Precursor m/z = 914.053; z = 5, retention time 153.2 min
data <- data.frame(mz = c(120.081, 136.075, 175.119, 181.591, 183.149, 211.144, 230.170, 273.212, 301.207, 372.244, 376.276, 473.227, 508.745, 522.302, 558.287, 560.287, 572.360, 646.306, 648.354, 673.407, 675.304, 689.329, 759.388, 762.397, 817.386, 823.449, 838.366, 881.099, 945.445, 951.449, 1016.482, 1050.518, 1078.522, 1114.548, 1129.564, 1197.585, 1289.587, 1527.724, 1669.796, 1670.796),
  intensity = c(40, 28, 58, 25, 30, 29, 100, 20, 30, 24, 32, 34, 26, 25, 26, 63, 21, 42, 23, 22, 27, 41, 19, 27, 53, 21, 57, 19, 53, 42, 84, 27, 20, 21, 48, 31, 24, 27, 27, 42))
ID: [TMT6plex]-QTITFQEC[Carbamidomethyl]VHDDSRPALPSTQQLSVDSVFVLYNQEER
Certainty: probable, 90%
Elemental formula: C195[13C]4H310N53[15N]O67S; Theoretical neutral mass: 4565.2336 Da; Matched intensity: 35%; Cleavages seen: 10 of 36
Annotation:
* 120.081 = imm F
* 136.075 = imm Y
* 175.119 = y1
* 230.170 = tag ion
* 572.360 = b3
* 673.407 = b4
* 675.304 = y5
* 838.366 = y6
* 881.099 = b21^3+
* 951.449 = y7
* 1050.518 = y8
* 1114.548 = b17^2+
* 1197.585 = y9

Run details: Derived from Sus scrofa domesticus. Sample details: material: lung tissue; tmt mix: control and hydrogen sulfide inhalation lung samples; fraction: fraction 4. The sample was digested using trypsin. Note that the data were acquired on Orbitrap Fusion Lumos with HCD fragmentation.